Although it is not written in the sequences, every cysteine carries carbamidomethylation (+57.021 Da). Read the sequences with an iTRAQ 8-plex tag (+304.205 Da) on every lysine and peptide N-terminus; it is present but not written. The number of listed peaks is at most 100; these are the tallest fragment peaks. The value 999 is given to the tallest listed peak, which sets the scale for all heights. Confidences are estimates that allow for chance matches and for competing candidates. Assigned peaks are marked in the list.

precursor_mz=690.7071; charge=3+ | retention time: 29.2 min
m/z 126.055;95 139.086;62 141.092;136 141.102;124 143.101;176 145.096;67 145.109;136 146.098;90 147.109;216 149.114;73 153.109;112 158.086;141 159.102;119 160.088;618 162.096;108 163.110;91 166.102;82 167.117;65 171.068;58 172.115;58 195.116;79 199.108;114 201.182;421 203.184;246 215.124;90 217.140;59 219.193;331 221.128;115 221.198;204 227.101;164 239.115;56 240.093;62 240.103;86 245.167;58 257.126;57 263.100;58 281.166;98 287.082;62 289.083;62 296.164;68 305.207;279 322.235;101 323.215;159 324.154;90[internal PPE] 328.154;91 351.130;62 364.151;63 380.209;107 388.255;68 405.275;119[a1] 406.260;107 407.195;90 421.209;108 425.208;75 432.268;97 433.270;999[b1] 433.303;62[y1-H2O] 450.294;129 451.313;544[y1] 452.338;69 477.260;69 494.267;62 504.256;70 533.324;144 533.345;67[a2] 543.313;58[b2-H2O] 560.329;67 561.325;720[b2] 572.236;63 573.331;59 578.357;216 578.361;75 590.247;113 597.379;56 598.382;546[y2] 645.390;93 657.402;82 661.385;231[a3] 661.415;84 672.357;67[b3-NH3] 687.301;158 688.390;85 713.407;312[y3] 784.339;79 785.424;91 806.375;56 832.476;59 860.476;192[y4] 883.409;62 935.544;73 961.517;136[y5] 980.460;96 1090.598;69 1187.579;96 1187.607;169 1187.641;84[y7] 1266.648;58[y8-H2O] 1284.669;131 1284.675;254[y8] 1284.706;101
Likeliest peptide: QQQPPPETFDFK (confidence 99%)
PTMs: only the fixed ones | Molecular formula: C81[13C]14H144N22[15N]2O27 | Precursor mass error: -2.3 ppm | Matched intensity: 33% | Backbone bonds with an ion: 9 of 11 | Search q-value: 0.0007 | Taxon: Mus musculus | Precursor neutral mass: 2069.099 Da | Residues the ladder does not order: Q3-P4, P6-E7

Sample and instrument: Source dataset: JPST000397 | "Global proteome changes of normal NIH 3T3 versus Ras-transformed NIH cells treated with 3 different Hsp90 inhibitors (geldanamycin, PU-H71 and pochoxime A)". Sample species: Mus musculus. Sample conditions: material: cultured fibroblast cells; time: 24 h treatment; medium: DMEM with 10% fetal bovine serum; mixed in run: normal NIH-3T3 and Ras-transformed NIH-3T3 cells treated with vehicle (DMSO), geldanamycin, PU-H71 or pochoxime A. The sample was digested using trypsin. Which instrument? TripleTOF 5600.